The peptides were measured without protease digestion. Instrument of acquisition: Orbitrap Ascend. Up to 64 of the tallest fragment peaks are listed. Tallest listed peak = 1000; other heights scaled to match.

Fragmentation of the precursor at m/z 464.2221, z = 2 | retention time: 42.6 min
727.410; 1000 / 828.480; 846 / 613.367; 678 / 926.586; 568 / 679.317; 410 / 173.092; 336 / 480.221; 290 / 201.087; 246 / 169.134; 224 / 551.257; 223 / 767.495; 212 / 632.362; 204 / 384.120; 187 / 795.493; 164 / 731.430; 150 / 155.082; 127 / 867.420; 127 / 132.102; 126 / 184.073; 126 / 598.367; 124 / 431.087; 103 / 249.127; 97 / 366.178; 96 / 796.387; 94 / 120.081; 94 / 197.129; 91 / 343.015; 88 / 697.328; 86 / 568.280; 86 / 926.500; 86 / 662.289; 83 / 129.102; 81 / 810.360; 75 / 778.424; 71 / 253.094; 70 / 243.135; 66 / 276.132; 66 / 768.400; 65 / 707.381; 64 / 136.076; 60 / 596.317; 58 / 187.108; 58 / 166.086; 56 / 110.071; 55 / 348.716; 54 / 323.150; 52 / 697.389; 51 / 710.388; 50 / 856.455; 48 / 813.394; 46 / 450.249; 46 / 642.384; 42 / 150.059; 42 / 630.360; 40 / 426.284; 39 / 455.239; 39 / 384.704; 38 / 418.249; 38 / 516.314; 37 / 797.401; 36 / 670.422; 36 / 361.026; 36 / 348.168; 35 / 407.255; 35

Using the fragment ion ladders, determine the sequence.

The neutral mass is 926.430 Da for the 2+ precursor at m/z 464.2221.

b series (read from the N-terminus; start 1.007, a proton):
b2 253.094: +252.087 = tentatively D + H, order unknown
b3 366.178: +113.084 = L/I
b4 480.221: +114.043 = N
b5 551.257: +71.036 = A
b6 679.317: +128.060 = Q
b7 810.360: +131.043 = M
End of the b ladder to MH+ - H2O: 99.07 = V

That gives {252.087}LNAQMV; these steps do not settle the rest. I and L are not distinguished.

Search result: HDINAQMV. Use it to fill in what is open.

252.087 Da is HD, whose residues add up to 252.086.
Peptide mass: 926.428 Da (calculated).

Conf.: almost certain, 99%
Assignments:
imm H 110.071
y2 249.127
b2 253.094
b5++ 276.132
b3-H2O 348.168
b3 366.178
b4 480.221
b5 551.257
b6-NH3 662.289
b6 679.317
b7 810.360
Probably co-isolated: AENPREVL (2+), giving y1 132.102, b2 201.087, y4 516.314, b5 568.280, y5 613.367, b6 697.328, y6 727.410, y7 856.455